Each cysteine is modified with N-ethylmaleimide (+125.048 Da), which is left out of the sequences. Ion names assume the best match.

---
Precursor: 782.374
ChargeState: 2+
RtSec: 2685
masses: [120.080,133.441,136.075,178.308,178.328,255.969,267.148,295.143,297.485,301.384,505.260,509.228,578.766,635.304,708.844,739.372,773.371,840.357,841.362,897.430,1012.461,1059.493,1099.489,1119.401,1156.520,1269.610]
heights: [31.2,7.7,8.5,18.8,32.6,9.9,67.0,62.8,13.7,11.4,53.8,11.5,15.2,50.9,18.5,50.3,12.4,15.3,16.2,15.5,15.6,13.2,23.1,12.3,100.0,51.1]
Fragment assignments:
m/z 505.260: y5
m/z 739.372: y7
m/z 897.430: y9
m/z 1012.461: y10
m/z 1099.489: y11
m/z 1269.610: y13
m/z 635.304: y13^2
m/z 708.844: y14^2
m/z 295.143: b2
m/z 1059.493: b10
m/z 1156.520: b11
m/z 578.766: b11^2
m/z 267.148: a2
m/z 773.371: precursor-H2O^2
m/z 120.080: Imm-F
Best candidate: FFLGSDSAPHPSSSK (confidence 0.99)
Modified residues: none; Molecular formula: C70H102N18O23; Explained intensity: 79%; Bond coverage: 8 of 14; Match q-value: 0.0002; Observed mass: 1562.733 Da; Residues whose order the peaks leave open: L3-G4, S7-A8, P9-H10, S12-K15

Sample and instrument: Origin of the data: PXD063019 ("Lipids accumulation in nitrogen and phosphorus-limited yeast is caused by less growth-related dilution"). The study's record names Yarrowia lipolytica and Rhodotorula toruloides. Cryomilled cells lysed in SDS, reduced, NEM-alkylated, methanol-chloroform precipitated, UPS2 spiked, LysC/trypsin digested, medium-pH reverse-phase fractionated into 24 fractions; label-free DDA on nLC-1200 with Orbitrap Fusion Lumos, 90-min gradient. Experimental condition: strain: IFO0880; material: cells; method: label-free data-dependent acquisition, Orbitrap Fusion Lumos. Enzyme: trypsin. Note that fragmentation was by HCD.